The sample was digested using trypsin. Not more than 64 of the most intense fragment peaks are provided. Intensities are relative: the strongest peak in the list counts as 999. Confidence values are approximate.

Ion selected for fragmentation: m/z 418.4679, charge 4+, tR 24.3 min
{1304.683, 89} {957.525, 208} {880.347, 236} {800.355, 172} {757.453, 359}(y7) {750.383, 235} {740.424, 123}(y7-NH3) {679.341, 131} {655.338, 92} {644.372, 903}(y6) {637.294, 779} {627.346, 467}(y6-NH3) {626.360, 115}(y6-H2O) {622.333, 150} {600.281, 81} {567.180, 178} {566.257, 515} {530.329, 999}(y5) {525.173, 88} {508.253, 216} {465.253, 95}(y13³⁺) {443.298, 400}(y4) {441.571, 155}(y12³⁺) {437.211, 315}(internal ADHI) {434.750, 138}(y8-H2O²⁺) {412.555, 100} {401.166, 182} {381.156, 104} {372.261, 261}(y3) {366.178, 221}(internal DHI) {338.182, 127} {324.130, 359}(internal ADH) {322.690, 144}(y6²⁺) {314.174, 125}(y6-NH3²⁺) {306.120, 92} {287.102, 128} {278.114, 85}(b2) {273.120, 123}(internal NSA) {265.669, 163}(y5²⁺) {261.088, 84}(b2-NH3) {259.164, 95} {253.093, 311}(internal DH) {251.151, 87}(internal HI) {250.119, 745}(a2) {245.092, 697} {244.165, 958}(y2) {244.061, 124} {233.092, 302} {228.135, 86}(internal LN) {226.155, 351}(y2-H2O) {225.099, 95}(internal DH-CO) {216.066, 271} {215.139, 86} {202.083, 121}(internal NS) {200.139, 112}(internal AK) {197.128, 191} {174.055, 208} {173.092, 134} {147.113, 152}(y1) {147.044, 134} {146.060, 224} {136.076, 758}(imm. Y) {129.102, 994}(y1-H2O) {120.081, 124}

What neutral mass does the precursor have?
1669.842 Da [(m/z − 1.00728) × 4].

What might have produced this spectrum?
1. NYADHIAELNSAKPK - 0.99

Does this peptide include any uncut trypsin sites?
None were missed.